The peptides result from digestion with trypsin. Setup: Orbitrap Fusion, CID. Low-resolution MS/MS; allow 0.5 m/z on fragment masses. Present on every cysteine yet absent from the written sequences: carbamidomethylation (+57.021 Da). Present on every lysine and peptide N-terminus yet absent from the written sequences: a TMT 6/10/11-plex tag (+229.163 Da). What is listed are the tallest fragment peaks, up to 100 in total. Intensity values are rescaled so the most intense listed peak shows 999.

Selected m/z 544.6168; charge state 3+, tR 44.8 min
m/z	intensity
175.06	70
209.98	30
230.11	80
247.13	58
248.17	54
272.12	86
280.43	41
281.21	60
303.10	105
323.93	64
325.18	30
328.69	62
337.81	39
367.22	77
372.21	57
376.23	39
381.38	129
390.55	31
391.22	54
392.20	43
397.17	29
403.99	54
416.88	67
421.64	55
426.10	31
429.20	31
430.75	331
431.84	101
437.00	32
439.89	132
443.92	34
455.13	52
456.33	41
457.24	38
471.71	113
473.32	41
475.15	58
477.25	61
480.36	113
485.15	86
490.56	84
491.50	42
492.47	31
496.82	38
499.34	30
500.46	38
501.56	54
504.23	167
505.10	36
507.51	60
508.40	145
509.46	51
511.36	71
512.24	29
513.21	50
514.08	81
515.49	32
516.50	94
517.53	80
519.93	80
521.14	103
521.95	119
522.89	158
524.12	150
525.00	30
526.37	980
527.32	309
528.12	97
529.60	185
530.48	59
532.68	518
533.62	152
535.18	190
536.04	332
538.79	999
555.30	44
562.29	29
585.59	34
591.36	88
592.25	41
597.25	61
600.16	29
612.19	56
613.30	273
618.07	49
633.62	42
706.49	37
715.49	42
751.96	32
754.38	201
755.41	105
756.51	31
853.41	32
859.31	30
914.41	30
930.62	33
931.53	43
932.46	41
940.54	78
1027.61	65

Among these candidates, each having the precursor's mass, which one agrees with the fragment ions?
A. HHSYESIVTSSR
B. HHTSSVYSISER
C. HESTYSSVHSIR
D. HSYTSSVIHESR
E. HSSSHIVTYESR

Answer: B, HHTSSVYSISER. Matches among the b and y ions: 9 for A, 15 for B, 8 for C, 7 for D and 6 for E.

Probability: 99%
Annotation:
175.06 y1 +R
391.22 y3 +SE
591.36 y5 +SI
754.38 y6 +Y
853.41 y7 +V
940.54 y8 +S
1027.61 y9 +S
514.08 y9^2+
367.22 b1 +H
303.10 b3^2+ +HT
439.89 b6^2+ +SSV
521.14 b7^2+ +Y
430.75 b6-H2O^2+
504.23 y4 or b2
538.79 prec-H2O^3+
592.25 y5 isotope
755.41 y6 isotope